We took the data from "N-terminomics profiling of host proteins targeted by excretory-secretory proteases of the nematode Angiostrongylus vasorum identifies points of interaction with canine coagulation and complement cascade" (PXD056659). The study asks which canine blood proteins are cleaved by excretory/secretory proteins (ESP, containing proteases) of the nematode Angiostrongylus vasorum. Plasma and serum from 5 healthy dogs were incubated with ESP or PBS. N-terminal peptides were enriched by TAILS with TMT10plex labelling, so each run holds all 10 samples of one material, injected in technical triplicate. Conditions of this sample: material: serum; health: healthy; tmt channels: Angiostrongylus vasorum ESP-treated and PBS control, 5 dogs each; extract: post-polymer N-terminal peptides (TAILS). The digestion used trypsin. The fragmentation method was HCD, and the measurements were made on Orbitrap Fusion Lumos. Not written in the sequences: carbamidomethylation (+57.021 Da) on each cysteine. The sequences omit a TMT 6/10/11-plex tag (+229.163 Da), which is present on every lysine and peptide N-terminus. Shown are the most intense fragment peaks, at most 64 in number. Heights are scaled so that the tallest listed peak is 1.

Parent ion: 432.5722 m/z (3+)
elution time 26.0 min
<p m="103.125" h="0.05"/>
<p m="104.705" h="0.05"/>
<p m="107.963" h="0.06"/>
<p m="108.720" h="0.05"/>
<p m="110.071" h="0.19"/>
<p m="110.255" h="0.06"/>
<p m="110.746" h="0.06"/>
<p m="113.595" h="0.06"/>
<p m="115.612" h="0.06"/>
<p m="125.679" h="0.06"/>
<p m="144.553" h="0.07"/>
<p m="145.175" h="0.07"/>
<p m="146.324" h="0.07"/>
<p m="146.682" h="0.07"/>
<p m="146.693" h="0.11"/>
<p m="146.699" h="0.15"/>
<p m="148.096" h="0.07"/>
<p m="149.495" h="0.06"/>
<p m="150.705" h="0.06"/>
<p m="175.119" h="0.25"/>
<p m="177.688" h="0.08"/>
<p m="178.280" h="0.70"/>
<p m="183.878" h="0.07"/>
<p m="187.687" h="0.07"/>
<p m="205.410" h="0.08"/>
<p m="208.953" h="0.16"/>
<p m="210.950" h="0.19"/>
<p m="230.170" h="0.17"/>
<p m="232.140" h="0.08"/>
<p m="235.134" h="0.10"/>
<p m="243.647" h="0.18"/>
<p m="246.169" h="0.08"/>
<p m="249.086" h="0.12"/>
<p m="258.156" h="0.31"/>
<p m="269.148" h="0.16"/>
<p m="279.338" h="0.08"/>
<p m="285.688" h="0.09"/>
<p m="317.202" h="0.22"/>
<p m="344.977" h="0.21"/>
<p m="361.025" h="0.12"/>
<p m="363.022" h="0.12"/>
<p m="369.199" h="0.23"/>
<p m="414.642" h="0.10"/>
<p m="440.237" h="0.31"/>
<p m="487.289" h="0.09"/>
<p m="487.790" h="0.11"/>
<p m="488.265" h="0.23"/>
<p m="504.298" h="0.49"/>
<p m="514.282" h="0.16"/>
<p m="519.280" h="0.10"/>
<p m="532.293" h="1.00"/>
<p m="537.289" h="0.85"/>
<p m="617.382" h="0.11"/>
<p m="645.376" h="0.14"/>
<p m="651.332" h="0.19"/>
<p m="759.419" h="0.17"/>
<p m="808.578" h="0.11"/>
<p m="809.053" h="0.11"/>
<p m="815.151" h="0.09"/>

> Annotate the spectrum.
175.119 -> y1 +R | 232.140 -> y2 +G | 369.199 -> y3 +H | 440.237 -> y4 +A | 537.289 -> y5 +P | 269.148 -> y5(2+) | 651.332 -> y6 +N | 317.202 -> b1 +S | 532.293 -> b3 +NT | 645.376 -> b4 +L | 759.419 -> b5 +N | 514.282 -> b3-H2O | 504.298 -> a3 | 617.382 -> a4 | 110.071 -> H immonium | 230.170 -> whole tag

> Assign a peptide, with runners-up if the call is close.
SNTLNPAHGR
Confidence: very high